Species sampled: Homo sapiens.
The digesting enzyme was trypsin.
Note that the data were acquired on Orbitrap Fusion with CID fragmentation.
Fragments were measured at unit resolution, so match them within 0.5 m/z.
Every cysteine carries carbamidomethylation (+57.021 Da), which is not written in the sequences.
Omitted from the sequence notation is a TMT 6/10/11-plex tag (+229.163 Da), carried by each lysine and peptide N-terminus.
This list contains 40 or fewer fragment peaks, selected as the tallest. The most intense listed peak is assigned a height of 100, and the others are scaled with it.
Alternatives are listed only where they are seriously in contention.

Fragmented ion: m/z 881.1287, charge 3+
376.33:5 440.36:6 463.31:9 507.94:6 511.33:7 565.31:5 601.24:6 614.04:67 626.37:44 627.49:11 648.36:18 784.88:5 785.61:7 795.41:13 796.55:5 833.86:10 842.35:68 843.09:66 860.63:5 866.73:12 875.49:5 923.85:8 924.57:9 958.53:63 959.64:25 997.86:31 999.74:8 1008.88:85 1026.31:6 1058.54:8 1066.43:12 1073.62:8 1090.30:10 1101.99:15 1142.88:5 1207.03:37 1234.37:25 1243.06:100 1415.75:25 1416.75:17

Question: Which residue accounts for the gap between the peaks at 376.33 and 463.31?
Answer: The peaks are 86.98 apart, matching serine (S) with residue mass 87.03.

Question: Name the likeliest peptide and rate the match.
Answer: PLADTMRPDTLQDYFGQSK
Confidence: 0.99
Lower-ranked matches: nothing close

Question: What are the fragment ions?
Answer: 376.33 y1, 440.36 b2, 463.31 y2, 507.94 b7^2, 511.33 b3, 601.24 y8^2, 614.04 b9^2, 626.37 b4, 627.49 b4 isotope, 648.36 y4, 784.88 b12^2, 795.41 y5, 796.55 y5 isotope, 833.86 b13-H2O^2 or b13-NH3^2, 842.35 b13^2, 923.85 b14^2, 958.53 y6, 959.64 y6 isotope, 997.86 b15^2, 999.74 y15-H2O^2, 1008.88 y15^2, 1026.31 b16^2, 1066.43 y16^2, 1073.62 y7, 1090.30 b17^2, 1101.99 y17^2, 1415.75 y10, 1416.75 y10 isotope